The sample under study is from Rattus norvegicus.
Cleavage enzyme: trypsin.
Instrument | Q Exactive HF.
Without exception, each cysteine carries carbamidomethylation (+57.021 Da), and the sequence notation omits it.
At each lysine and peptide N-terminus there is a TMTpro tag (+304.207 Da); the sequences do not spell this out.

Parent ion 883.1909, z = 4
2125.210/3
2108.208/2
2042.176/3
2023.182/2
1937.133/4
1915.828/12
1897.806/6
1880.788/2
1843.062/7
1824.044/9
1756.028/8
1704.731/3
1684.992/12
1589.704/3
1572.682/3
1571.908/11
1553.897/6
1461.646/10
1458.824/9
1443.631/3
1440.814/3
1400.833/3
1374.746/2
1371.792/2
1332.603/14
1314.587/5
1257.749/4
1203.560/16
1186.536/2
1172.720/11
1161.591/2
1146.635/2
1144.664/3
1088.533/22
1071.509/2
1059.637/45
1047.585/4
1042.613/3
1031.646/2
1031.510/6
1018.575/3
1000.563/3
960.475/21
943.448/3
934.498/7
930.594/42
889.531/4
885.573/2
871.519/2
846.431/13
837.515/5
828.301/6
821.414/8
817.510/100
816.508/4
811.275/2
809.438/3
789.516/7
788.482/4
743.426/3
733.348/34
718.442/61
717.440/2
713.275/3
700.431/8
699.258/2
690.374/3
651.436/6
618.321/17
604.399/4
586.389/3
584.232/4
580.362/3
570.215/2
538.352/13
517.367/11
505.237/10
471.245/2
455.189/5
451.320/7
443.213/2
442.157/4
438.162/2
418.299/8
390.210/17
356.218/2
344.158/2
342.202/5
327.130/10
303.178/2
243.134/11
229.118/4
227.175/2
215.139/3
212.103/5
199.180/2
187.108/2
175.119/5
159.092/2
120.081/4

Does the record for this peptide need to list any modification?
None.

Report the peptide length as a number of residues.
29 amino acid residues.

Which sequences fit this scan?
LVSNVIELLDVDPNDQEEDGANIDLDSQR
ID confidence: very high, 99%
Lower-ranked matches: none in contention

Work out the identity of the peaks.
175.119: y1
187.108: int(VS)
199.180: int(LL-CO)
212.103: int(PN)
215.139: int(IE-CO)
227.175: int(LL)
229.118: int(LD)
243.134: int(IE)
303.178: y2
327.130: int(DPN)
342.202: int(VIE)
356.218: int(IEL)
390.210: y3
418.299: b1
442.157: int(DPND)
443.213: int(LDVD)
455.189: int(PNDQ)
471.245: int(ELLD)
505.237: y4
517.367: b2
584.232: int(PNDQE)
586.389: b3-H2O
604.399: b3
618.321: y5
700.431: b4-H2O
713.275: int(PNDQEE)
718.442: b4
733.348: y6
789.516: a5
817.510: b5
846.431: y7
930.594: b6
943.448: y8-NH3
960.475: y8
1031.510: y9
1031.646: a7
1042.613: b7-NH3
1059.637: b7
1071.509: y10-NH3
1088.533: y10
1172.720: b8
1186.536: y11-NH3
1203.560: y11
1314.587: y12-H2O
1332.603: y12
1400.833: b10
1443.631: y13-H2O
1461.646: y13
1572.682: y14-NH3
1589.704: y14
1704.731: y15
1897.806: y17-H2O
1915.828: y17

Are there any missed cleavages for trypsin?
No missed sites.